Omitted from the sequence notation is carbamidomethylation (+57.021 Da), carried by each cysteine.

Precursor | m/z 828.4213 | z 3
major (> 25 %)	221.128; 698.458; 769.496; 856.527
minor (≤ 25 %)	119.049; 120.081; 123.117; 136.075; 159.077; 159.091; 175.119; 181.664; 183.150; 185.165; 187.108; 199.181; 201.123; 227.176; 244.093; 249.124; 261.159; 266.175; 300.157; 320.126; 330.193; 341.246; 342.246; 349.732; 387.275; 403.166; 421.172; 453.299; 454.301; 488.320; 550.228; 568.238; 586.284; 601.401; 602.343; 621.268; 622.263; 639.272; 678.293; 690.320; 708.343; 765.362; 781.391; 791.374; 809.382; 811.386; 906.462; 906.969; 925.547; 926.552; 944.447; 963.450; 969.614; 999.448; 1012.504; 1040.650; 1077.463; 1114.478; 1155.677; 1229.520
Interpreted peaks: y6 = 698.458, y8 = 856.527, y7 = 769.496, a2 = 221.128, y9 = 969.614, y6^2+ = 349.732, y11 = 1155.677, immonium F = 120.081, y4 = 488.320, y1 = 175.119, b8 = 809.382, y10 = 1040.650, b6-H2O = 621.268, b8-H2O = 791.374, b7-H2O = 678.293, b11 = 1229.520, b2 = 249.124, y5 = 601.401, a8 = 781.391, int(DAL) = 300.157, b6 = 639.272, immonium W = 159.091, b9 = 999.448, int(FGD) = 320.126, int(SA) = 159.077, b4 = 421.172, int(LS) = 201.123, b5 = 568.238, b5-H2O = 550.228, y3 = 387.275, b4-H2O = 403.166, b10 = 1114.478
Putative peptide: TFGDFAGLW[+3.9949]DDVDALSAPITLVR
Match confidence: 90%
Modifications: oxidation to kynurenine on W9 | Calculated monoisotopic mass: 2482.2380 Da | Precursor mass error: +1.6 ppm | Bonds covered: 18 of 22 | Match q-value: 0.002 | Taxon: Mycobacterium tuberculosis | Measured neutral mass: 2482.242 Da

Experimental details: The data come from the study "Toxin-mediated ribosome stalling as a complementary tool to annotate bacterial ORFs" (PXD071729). Biological source: Mycobacterium tuberculosis H37Rv. Cultures induced with anhydrotetracycline 36 h, labelled with azidohomoalanine 12 h; newly synthesized proteins captured on alkyne click-chemistry resin, on-column trypsin digestion; label-free LC-MS/MS on Orbitrap Eclipse. Digestion: trypsin. Spectra were acquired on Orbitrap Eclipse.